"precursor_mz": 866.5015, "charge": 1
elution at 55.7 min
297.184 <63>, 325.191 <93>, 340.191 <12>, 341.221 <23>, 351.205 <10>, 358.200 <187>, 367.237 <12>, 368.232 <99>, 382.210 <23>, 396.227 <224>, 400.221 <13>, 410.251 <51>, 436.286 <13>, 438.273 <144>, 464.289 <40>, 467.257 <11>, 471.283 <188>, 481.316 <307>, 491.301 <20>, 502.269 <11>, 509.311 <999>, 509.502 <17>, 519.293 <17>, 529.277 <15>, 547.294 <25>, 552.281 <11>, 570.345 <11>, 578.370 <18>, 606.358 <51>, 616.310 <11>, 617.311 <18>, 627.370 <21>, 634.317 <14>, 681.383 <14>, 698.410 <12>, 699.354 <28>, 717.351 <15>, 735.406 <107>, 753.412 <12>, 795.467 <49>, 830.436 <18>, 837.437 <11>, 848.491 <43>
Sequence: APAGVLPEL
Est. probability: 0.99
Molecular formula: C40H67N9O12
Monoisotopic mass: 865.4909 Da
Precursor mass error: +3.8 ppm
Share of listed intensity explained: 85%
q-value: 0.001
Species: Homo sapiens
Neutral mass: 865.494 Da
Order not fixed by the main ion series: none
Identified fragments: 325.19 int PAGV, 340.19 y3-18, 341.22 int AGVL, 358.20 y3, 367.24 int GVLP, 368.23 a5, 396.23 b5, 438.27 int PAGVL, 471.28 y4, 481.32 a6, 491.30 b6-18, 509.31 b6, 570.35 y5, 578.37 a7, 606.36 b7, 627.37 y6, 698.41 y7, 735.41 b8, 795.47 y8, 848.49 prec-18

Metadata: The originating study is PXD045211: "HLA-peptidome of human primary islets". The origin of the sample is Homo sapiens. Data were acquired on peptides that had not been treated with a protease. The mass spectrometer used for acquisition was timsTOF SCP.